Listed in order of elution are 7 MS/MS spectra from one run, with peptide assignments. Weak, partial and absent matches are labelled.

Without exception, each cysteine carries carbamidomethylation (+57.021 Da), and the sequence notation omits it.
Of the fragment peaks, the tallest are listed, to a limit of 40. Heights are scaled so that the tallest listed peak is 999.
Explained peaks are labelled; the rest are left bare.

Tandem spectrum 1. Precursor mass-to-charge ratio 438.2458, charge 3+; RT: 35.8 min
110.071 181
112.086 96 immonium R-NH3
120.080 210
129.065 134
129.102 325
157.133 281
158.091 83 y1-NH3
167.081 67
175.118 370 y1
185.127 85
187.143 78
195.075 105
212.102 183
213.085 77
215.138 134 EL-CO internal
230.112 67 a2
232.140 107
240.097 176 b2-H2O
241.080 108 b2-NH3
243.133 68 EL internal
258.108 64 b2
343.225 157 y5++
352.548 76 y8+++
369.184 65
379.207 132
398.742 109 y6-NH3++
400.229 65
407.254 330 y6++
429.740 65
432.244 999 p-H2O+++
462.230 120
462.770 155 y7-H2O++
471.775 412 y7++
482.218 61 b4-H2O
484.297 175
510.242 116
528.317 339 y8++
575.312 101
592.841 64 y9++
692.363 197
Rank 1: QELEQQRLIR (confidence 60%); alternatively QLEEQQRLIR (confidence 15%); alternatively another sequence or form (confidence 25%)
Observed mass: 1311.716 Da

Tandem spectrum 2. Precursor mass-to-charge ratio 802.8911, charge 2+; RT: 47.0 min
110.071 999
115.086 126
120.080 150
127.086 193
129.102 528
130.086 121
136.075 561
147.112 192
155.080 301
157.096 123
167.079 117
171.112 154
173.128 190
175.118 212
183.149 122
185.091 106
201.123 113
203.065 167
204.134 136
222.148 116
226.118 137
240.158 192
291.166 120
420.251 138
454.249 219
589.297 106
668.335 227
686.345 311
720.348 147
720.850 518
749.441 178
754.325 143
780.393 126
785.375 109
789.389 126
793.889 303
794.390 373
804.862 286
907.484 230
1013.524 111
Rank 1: unassigned
Observed mass: 1603.768 Da

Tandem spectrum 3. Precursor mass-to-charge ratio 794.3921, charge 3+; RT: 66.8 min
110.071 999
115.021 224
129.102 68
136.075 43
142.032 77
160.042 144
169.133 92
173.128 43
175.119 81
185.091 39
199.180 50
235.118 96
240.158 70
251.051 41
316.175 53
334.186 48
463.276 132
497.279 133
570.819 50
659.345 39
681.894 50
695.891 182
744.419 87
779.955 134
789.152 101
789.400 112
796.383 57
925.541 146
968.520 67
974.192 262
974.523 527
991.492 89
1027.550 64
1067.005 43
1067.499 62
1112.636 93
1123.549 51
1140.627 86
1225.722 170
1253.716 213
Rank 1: no confident match
Observed mass: 2380.154 Da

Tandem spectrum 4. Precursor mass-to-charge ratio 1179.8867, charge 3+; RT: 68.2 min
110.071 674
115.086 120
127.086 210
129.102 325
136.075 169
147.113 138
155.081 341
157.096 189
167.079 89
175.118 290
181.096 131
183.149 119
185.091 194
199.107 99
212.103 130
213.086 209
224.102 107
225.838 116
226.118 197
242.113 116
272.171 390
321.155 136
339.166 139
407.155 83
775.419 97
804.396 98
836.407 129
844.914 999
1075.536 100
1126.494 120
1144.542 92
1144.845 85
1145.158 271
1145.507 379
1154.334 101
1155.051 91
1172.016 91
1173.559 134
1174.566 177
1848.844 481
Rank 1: unknown
Observed mass: 3536.638 Da

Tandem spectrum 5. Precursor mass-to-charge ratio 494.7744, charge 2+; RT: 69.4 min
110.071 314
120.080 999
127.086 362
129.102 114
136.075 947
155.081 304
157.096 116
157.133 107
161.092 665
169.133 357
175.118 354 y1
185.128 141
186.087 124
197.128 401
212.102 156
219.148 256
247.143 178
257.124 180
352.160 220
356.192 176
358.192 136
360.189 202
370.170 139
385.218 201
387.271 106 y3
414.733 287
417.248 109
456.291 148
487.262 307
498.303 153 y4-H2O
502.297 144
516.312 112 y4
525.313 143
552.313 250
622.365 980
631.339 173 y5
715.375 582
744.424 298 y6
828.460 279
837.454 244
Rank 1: LMIDEIVR (confidence 85%); alternatively DLKDEIVR with an M+1 precursor (confidence 15%)
Mods: none
Molecular formula: C43H77N11O13S
Observed mass: 987.534 Da
Residues whose order the peaks leave open: L1-M2, I6-V7

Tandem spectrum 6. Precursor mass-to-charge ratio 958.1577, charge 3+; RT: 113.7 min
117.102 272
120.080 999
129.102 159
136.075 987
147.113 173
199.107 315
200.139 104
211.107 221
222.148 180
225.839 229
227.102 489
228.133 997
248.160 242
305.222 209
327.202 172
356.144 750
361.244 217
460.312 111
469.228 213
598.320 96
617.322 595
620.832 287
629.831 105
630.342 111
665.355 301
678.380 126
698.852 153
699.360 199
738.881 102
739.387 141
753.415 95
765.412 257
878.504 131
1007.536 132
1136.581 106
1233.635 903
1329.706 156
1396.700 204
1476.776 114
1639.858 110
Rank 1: not identified
Observed mass: 2871.451 Da

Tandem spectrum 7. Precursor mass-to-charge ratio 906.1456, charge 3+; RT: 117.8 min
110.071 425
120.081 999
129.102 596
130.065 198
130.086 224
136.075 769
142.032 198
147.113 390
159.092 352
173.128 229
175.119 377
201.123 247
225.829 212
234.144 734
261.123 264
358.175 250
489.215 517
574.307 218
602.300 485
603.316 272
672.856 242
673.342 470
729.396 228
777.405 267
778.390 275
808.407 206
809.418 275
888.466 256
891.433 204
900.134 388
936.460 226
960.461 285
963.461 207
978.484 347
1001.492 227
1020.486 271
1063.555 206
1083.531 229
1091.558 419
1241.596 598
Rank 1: unknown
Observed mass: 2715.415 Da

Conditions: Sample organism: Homo sapiens. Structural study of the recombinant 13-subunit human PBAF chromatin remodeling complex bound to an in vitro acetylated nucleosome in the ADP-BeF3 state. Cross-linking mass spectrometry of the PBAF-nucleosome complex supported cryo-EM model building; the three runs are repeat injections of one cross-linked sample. Recorded for this sample: strain: Expi293F; material: purified recombinant PBAF complex bound to acetylated nucleosome; treatment: DSS cross-linking with ADP-BeF3. Peptides were generated by digestion with trypsin. Spectra from Q Exactive, fragmentation method HCD.